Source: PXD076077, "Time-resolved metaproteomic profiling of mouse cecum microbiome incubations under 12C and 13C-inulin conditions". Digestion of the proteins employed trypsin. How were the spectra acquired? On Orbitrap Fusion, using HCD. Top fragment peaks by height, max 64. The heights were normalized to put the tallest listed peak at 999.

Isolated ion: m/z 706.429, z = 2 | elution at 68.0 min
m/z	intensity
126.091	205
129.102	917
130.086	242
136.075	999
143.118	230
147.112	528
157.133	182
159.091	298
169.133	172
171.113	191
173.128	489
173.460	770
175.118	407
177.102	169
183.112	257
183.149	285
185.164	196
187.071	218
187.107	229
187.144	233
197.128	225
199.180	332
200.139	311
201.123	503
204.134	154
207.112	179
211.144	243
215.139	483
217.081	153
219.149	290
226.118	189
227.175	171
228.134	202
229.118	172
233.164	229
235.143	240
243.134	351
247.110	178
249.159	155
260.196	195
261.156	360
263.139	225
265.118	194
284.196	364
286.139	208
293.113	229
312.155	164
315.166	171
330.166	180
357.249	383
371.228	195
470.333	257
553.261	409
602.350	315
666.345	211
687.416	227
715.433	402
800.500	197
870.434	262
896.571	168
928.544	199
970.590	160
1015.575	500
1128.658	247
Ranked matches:
1. LGILSNVIGSTPLK (0.99)
Monoisotopic mass: 1410.8446 Da
Observed mass: 1410.843 Da
Stretches of unproven order: L1-G2, N6-V7, G9-T11
Matched peaks:
* 147.112 = y1
* 260.196 = y2
* 357.249 = y3
* 602.350 = y6
* 715.433 = y7
* 928.544 = y9
* 1015.575 = y10
* 1128.658 = y11
* 171.113 = b2
* 284.196 = b3
* 129.102 = y1-H2O
* 130.086 = y1-NH3
* 143.118 = a2
* 286.139 = STP internal
* 315.166 = LSN internal
* 371.228 = GILS internal